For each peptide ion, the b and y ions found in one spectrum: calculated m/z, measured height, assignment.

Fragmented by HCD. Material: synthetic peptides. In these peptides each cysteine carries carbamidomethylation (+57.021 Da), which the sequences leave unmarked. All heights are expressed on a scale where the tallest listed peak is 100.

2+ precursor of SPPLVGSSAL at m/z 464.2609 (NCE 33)
132.102: 100 [y1]
185.092: 27 [b2]
203.139: 25 [y2]
282.145: 20 [b3]
395.229: 34 [b4]
494.297: 35 [b5]
551.319: 17 [b6]
638.351: 8 [b7]
725.383: 10 [b8]
796.420: 12 [b9]

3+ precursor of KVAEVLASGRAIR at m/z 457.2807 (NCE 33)
175.119: 14 [y1]
228.171: 3 [b2]
286.685: 1 [y5(2+)]
288.203: 1 [y2]
299.208: 1 [b3]
330.201: 1 [y6(2+)]
359.240: 2 [y3]
365.720: 2 [y7(2+)]
422.262: 7 [y8(2+)]
428.250: 1 [b4]
471.796: 16 [y9(2+)]
527.319: 2 [b5]
536.317: 13 [y10(2+)]
541.819: 1 [b11(2+)]
571.836: 100 [y11(2+)]
621.370: 50 [y12(2+)]
640.403: 1 [b6]
659.395: 1 [y6]
730.432: 2 [y7]
843.516: 1 [y8]
942.584: 1 [y9]
1071.627: 1 [y10]
1142.664: 1 [y11]

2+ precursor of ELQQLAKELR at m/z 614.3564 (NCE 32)
175.119: 24 [y1]
243.134: 12 [b2]
288.203: 66 [y2]
365.235: 2 [y6(2+)]
371.193: 18 [b3]
417.246: 23 [y3]
429.264: 8 [y7(2+)]
493.293: 35 [y8(2+)]
499.251: 13 [b4]
545.341: 37 [y4]
549.835: 28 [y9(2+)]
612.335: 9 [b5]
616.378: 100 [y5]
683.372: 4 [b6]
729.462: 77 [y6]
811.467: 3 [b7]
857.520: 82 [y7]
940.510: 14 [b8]
985.579: 41 [y8]
1053.594: 4 [b9]

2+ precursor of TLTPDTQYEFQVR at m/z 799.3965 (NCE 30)
175.119: 12 [y1]
215.139: 94 [b2]
274.187: 8 [y2]
316.187: 28 [b3]
402.246: 10 [y3]
413.239: 1 [b4]
485.243: 1 [y7(2+)]
528.266: 1 [b5]
535.767: 3 [y8(2+)]
549.314: 22 [y4]
593.280: 1 [y9(2+)]
629.314: 1 [b6]
641.807: 100 [y10(2+)]
678.357: 27 [y5]
692.331: 46 [y11(2+)]
841.420: 42 [y6]
969.479: 18 [y7]
1070.526: 32 [y8]
1185.553: 21 [y9]
1196.547: 1 [b10]
1282.606: 93 [y10]
1383.654: 14 [y11]

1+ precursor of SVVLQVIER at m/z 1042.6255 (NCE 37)
175.119: 51 [y1]
187.108: 51 [b2]
286.176: 100 [b3]
304.162: 8 [y2]
399.260: 38 [b4]
417.246: 9 [y3]
516.314: 9 [y4]
527.319: 18 [b5]
626.387: 11 [b6]
644.373: 5 [y5]
739.471: 1 [b7]
757.457: 4 [y6]
856.525: 2 [y7]
955.594: 1 [y8]